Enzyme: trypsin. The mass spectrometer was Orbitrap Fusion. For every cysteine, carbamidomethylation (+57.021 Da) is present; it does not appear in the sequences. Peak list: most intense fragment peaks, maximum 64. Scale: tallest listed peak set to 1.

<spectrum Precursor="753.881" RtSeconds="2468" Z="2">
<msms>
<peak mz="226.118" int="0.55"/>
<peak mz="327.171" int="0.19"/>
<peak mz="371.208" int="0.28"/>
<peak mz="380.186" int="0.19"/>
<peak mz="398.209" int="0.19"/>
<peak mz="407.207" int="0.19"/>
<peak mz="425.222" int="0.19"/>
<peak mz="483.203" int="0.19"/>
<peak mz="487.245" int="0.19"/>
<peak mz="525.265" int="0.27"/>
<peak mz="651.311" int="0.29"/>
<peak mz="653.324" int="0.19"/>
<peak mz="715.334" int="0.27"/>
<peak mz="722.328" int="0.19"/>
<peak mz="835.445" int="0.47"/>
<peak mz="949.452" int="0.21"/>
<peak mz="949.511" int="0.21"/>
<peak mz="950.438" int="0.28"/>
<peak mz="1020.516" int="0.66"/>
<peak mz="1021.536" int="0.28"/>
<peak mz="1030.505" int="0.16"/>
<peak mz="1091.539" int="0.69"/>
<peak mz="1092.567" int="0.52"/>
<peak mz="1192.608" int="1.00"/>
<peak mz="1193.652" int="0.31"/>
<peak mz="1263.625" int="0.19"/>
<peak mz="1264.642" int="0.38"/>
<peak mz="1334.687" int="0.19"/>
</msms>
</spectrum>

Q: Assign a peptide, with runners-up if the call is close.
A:
1. ATAATAANLAAFEER	secure

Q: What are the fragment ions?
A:
| m/z | ion |
|---|---|
| 1192.608 | y11 |
| 1091.539 | y10 |
| 1020.516 | y9 |
| 226.118 | b3-H2O |
| 835.445 | y7 |
| 651.311 | y5 |
| 398.209 | b5-H2O |
| 487.245 | b6 |
| 1263.625 | y12 |
| 1334.687 | y13 |